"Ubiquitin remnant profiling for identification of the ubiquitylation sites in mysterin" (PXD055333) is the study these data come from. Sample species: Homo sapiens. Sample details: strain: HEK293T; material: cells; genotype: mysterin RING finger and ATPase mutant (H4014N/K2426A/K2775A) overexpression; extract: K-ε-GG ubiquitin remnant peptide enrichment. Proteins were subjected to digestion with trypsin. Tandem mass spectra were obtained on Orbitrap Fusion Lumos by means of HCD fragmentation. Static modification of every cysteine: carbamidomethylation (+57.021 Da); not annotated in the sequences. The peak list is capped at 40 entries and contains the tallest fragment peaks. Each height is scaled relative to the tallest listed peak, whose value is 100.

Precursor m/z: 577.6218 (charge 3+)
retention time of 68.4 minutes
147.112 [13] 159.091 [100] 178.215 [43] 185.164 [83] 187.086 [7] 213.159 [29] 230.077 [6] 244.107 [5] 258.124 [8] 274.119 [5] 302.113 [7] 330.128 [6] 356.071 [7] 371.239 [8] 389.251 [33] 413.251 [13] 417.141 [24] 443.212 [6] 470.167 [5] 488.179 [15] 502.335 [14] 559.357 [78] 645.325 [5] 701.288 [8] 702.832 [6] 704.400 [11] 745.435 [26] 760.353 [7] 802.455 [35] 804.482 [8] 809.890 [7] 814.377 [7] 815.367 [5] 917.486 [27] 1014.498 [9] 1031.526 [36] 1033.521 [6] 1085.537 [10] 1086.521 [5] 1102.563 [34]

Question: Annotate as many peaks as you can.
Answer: y(1) at 147.112 | y(2) at 389.251 | y(3) at 502.335 | y(4) at 559.357 | y(5) at 745.435 | y(6) at 802.455 | y(7) at 917.486 | y(8) at 1031.526 | y(9) at 1102.563 | b(2) at 213.159 | b(4) at 443.212 | b(7) at 814.377 | y(2)-18 at 371.239 | y(8)-17 at 1014.498 | y(9)-17 at 1085.537 | a(2) at 185.164 | internal ND at 230.077 | internal GW at 244.107 | internal WA at 258.124 | internal DW-28 at 274.119 | internal DW at 302.113 | internal VDD at 330.128 | internal GLK(+114.04) at 413.251 | internal DDW at 417.141 | internal DDWA at 488.179 | Imm-W at 159.091

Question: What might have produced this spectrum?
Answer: IVDDWANDGWGLK(+114.04)K, 99%